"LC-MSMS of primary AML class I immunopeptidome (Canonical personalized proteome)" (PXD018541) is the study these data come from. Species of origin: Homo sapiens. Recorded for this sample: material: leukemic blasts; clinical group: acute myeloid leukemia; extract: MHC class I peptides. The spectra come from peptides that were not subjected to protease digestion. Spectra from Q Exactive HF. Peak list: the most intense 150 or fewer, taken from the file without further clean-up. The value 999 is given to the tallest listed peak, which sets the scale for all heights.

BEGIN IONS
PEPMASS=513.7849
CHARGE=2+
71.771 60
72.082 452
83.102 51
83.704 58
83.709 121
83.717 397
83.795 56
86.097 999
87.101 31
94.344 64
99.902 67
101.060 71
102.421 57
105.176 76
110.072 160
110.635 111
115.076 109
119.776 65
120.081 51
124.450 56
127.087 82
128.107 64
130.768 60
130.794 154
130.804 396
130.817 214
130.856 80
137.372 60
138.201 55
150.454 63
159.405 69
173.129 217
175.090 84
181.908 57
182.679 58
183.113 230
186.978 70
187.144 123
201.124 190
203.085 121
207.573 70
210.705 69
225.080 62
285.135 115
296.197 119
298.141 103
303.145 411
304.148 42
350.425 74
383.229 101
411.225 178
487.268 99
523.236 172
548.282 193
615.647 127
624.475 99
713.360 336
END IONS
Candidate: VTLPEAIHF (95%)
Modified residues: none | Molecular formula: C49H75N11O13 | Calculated monoisotopic mass: 1025.5546 Da | Mass error: +0.6 ppm | Explained intensity: 50% | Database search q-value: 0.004 | From protein: Protein flightless-1 homolog (FLII, Q13045) | Protein positions: 353-361
Interpreted peaks:
| m/z | ion |
|---|---|
| 303.145 | y2+ |
| 487.268 | y4+ |
| 713.360 | y6+ |
| 201.124 | b2+ |
| 285.135 | y2-H2O+ |
| 183.113 | b2-H2O+ |
| 296.197 | b3-H2O+ |
| 173.129 | a2+ |
| 298.141 | int PEA |
| 411.225 | int LPEA |
| 548.282 | int PEAIH |
| 72.082 | imm. V |
| 86.097 | imm. L/I |
| 110.072 | imm. H |
| 120.081 | imm. F |
| 87.101 | imm. L/I iso1 |
| 304.148 | y2+ iso1 |